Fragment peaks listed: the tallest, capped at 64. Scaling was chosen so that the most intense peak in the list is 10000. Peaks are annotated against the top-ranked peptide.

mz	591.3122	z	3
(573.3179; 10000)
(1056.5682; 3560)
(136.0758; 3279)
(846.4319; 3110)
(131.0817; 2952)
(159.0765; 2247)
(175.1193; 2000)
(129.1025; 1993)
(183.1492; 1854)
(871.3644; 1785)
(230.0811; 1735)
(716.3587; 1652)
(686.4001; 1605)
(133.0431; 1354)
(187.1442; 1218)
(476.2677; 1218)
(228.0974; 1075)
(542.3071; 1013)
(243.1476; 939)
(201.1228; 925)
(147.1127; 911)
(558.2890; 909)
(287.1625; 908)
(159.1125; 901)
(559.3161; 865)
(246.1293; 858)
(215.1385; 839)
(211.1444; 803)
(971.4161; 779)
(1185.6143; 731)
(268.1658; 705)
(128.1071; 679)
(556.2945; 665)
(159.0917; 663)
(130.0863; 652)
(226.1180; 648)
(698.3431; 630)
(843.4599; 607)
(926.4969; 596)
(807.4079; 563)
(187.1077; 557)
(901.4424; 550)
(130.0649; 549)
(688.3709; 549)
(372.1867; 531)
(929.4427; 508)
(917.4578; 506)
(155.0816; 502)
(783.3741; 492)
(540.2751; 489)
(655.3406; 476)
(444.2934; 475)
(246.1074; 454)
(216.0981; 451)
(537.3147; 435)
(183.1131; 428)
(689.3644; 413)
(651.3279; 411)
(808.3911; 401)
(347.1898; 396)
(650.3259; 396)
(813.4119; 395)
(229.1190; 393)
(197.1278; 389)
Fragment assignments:
mz,ion
175.1193,y1
476.2677,y4
573.3179,y5
287.1625,y5^2+
686.4001,y6
846.4319,y7
1056.5682,y9
1185.6143,y10
159.0765,b2
246.1074,b3
716.3587,b7
813.4119,b8
926.4969,b9
556.2945,y5-NH3
228.0974,b3-H2O
698.3431,b7-H2O
131.0817,a2
155.0816,PG internal
159.1125,SV-CO internal
183.1492,PI-CO internal
187.1077,SV internal
211.1444,PI internal
243.1476,NK internal
268.1658,LPG internal
372.1867,NKE internal
133.0431,immonium C(cam)
Suggested sequence: SASVNKEPIC[Carbamidomethyl]LPGIMR, almost certain, 99%
Chemical formula: C75H130N22O23S2
Theoretical neutral mass: 1770.9121 Da
Matched intensity: 59%
Bond coverage: 10 of 15
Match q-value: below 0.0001

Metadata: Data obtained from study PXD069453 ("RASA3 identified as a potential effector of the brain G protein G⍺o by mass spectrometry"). The origin of the sample is Mus musculus. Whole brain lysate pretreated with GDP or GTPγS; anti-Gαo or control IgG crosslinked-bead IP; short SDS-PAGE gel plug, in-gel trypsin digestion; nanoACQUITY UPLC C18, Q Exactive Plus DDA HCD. Recorded for this sample: material: whole brain lysate immunoprecipitate; treatment: anti-Gαo IP, GDP; dose: 100 µM nucleotide; extract: gel plug in-gel tryptic digest. Proteins were digested with trypsin. MS/MS acquired on Q Exactive Plus.